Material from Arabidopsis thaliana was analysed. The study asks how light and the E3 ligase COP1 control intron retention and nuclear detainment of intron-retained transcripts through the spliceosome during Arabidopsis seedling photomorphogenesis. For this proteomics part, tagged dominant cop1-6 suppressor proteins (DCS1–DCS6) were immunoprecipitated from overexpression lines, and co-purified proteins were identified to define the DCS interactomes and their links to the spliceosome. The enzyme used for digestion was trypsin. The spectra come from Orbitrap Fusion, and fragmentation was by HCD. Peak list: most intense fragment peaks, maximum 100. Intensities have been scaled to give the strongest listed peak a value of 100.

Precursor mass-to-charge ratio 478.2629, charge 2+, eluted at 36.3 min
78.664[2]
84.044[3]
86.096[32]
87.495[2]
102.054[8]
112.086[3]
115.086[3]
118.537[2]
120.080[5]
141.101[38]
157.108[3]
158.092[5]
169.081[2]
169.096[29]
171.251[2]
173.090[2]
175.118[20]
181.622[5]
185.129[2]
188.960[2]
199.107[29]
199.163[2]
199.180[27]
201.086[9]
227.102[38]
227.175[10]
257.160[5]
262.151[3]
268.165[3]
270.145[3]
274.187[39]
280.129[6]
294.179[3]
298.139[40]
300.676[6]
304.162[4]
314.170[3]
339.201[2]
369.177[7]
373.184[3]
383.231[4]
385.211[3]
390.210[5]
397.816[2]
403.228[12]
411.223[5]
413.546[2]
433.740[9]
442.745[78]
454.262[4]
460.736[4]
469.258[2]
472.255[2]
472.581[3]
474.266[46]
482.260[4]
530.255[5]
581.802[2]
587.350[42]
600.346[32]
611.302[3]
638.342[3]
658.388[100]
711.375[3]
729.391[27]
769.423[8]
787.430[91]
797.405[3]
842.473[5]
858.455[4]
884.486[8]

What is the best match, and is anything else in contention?
- APEALAEVR | 0.99

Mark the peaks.
84.044 -> immonium E-H2O; 86.096 -> immonium L/I; 102.054 -> immonium E; 112.086 -> immonium R-NH3; 141.101 -> a2+; 157.108 -> y1-H2O+; 158.092 -> y1-NH3+; 169.096 -> b2+; 173.090 -> EA-CO internal; 175.118 -> y1+; 185.129 -> AL internal; 199.107 -> PE-CO internal; 201.086 -> EA internal; 227.102 -> PE internal; 257.160 -> y2-NH3+; 270.145 -> a3+; 274.187 -> y2+; 280.129 -> b3-H2O+; 294.179 -> y5++; 298.139 -> b3+; 314.170 -> EAL internal; 369.177 -> b4+; 385.211 -> y7-H2O++; 403.228 -> y3+; 411.223 -> PEAL internal; 433.740 -> y8-H2O++; 442.745 -> y8++; 454.262 -> a5+; 469.258 -> p-H2O++; 474.266 -> y4+; 482.260 -> b5+; 587.350 -> y5+; 611.302 -> PEALAE internal; 658.388 -> y6+; 769.423 -> y7-H2O+; 787.430 -> y7+; 884.486 -> y8+